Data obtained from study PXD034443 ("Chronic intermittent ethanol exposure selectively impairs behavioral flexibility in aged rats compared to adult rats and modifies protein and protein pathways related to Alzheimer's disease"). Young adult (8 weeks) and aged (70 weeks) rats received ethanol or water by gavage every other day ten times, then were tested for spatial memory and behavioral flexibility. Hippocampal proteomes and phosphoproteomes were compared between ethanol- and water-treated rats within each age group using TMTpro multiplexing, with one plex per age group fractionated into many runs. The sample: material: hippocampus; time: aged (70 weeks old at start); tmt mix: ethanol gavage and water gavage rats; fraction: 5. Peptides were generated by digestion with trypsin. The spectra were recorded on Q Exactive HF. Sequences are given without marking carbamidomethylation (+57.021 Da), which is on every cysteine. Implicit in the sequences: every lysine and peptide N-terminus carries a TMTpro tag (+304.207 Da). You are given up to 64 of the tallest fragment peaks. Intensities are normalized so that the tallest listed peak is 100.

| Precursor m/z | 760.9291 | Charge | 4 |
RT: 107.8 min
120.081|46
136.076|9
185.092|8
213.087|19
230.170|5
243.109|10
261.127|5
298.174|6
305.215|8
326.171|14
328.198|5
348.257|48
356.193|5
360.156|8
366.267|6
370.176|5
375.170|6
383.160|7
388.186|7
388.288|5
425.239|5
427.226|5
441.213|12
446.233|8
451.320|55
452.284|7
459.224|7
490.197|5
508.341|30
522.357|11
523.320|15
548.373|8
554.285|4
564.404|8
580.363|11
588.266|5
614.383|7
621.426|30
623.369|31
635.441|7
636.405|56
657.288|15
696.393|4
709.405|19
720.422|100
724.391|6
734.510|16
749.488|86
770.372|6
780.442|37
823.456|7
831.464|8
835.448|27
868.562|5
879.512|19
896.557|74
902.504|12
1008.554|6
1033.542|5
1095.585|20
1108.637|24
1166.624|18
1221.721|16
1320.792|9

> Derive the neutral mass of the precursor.
It comes to 3039.687 Da, via (m/z − 1.00728) × 4.

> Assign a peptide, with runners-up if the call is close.
FALIFPDLVEGLVLM(ox)NIDPN(deam)GK, probability 0.99

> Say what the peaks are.
720.422 = y4, 749.488 = b4, 896.557 = b5, 636.405 = b3, 451.320 = y1, 120.081 = imm. F, 623.369 = y3, 508.341 = y2, 835.448 = y5, 1108.637 = b7, 213.087 = PD internal, 1221.721 = b8, 523.320 = b2, 326.171 = PDL internal, 1320.792 = b9, 305.215 = intact tag, 185.092 = PD-CO internal, 360.156 = FPD internal, 452.284 = b1, 375.170 = LM(ox)N internal, 868.562 = a5, 425.239 = PDLV internal, 261.127 = LM(ox) internal, 490.197 = M(ox)NID internal, 554.285 = PDLVE internal